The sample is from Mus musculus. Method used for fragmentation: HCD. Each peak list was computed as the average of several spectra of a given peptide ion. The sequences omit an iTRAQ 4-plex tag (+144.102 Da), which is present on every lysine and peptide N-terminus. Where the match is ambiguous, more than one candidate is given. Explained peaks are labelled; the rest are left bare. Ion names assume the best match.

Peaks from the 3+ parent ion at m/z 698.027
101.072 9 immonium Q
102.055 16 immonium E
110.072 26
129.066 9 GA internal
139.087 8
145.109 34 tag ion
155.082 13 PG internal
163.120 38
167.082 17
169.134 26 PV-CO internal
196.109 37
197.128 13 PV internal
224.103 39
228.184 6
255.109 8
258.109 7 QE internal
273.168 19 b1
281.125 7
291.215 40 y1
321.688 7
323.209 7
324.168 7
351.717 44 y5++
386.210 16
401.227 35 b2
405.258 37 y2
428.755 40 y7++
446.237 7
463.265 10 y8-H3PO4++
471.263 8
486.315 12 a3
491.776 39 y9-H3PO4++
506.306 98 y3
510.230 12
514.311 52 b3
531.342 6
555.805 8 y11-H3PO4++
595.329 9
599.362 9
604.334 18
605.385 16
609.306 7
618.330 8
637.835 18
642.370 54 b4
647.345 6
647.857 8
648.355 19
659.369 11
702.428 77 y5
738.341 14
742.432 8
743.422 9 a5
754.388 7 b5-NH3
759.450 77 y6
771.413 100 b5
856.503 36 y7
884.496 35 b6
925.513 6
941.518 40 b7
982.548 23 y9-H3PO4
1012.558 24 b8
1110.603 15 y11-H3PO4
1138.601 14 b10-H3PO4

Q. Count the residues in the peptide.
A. The peptide is 17 residues long.

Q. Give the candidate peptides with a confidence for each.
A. QQLQELGAGS[Phospho]PGPVTNK 99%

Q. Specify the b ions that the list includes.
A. b1, b2, b3, b4, b5, b6, b7 and b8.

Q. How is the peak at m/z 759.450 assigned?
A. Identity of m/z 759.450: y6 - the last 6 residues (GPVTNK), charge 1+.